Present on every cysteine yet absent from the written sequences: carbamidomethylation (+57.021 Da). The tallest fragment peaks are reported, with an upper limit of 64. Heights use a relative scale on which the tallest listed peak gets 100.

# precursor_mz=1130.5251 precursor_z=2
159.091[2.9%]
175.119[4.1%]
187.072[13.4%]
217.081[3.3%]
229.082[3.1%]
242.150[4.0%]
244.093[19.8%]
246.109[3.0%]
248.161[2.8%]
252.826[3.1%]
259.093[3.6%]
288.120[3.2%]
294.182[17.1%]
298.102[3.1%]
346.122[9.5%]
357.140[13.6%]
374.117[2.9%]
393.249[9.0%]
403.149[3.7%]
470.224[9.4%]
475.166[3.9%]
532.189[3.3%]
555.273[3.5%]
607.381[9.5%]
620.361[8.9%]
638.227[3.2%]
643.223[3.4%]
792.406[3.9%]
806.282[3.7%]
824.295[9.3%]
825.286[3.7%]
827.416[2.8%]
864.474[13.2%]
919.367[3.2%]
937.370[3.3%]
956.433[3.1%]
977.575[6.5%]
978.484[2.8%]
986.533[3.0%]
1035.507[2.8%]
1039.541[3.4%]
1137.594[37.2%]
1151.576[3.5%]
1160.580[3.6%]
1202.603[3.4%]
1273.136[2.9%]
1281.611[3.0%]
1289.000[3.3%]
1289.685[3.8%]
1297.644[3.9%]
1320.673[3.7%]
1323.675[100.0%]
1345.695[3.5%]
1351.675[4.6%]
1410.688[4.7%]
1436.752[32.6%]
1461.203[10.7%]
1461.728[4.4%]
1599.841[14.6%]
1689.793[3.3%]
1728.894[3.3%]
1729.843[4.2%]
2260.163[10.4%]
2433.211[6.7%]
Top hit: GETDEEYIWCIEQTLVFK
Certainty: almost certain
PTMs: only the fixed ones
Molecular formula: C102H150N22O34S
Monoisotopic mass: 2259.0406 Da
Precursor error: -2.2 ppm
Explained intensity: 62%
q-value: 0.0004
Source protein: Adenosylhomocysteinase (NEMVEDRAFT_v1g234207, A7RME1)
Protein positions: 106-123
Observed mass: 2259.036 Da
Fragment annotation: 1323.675 y_10; 1137.594 y_9; 1436.752 y_11; 294.182 y_2; 1599.841 y_12; 187.072 b_2; 864.474 y_7; 607.381 y_5; 346.122 int(ETD); 824.295 b_7; 393.249 y_3; 977.575 y_8; 475.166 int(ETDE); 806.282 b_7-H2O; 403.149 b_4; 259.093 int(EE); 643.223 b_6-H2O; 532.189 b_5; 937.370 b_8; 1728.894 y_13; 217.081 int(TD); 288.120 b_3; 919.367 b_8-H2O; 159.091 Imm-W; 374.117 int(DEE)

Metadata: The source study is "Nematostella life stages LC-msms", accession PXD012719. organism=Nematostella vectensis. Protein cleavage by trypsin. Data were collected on Q Exactive. Charge deconvolution was applied to those fragments whose charge was readable.